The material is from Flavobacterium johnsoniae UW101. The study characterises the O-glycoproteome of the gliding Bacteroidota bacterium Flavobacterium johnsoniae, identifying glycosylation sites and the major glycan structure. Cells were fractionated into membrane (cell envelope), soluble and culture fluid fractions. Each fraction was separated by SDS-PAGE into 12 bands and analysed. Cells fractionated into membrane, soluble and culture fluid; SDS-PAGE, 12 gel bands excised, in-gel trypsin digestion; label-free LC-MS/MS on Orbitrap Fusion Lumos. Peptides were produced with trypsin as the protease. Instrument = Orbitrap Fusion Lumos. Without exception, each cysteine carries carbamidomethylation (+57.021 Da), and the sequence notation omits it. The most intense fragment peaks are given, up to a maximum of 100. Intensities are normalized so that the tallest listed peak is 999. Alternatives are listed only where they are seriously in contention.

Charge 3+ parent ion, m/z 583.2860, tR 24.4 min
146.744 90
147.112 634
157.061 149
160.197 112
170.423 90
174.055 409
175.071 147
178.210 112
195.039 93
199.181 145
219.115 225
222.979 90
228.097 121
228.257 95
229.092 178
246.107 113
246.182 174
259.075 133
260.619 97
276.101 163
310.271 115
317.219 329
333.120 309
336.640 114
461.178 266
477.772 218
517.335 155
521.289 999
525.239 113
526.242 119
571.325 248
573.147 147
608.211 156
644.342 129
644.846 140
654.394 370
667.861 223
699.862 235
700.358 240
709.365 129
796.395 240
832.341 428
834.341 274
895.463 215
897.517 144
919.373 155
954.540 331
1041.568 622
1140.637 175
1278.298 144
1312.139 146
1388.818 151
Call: NW(+31.99)QM(+15.99)VSGGSVHTVAVK
Certainty: 0.90
Lower-ranked matches: -
Molecular formula: C74H118N22O25S; Monoisotopic mass: 1746.8359 Da; Share of listed intensity explained: 52%; Bonds covered: 11 of 15; Protein match: Regulator of chromosome condensation, RCC1 (Fjoh_1189, A5FKP6); Position in protein: 321-336; Measured neutral mass: 1746.836 Da
Identified fragments:
147.112 → y1
246.182 → y2
276.101 → int. QM(+15.99)
317.219 → y3
333.120 → b2
461.178 → b3
477.772 → y10^2+
517.335 → y5
521.289 → y11^2+
608.211 → b4
644.342 → y13^2+
644.846 → y13^2+ M+1
654.394 → y6
699.862 → y14-NH3^2+
700.358 → y14-NH3^2+ M+1
897.517 → y9
954.540 → y10
1041.568 → y11
1140.637 → y12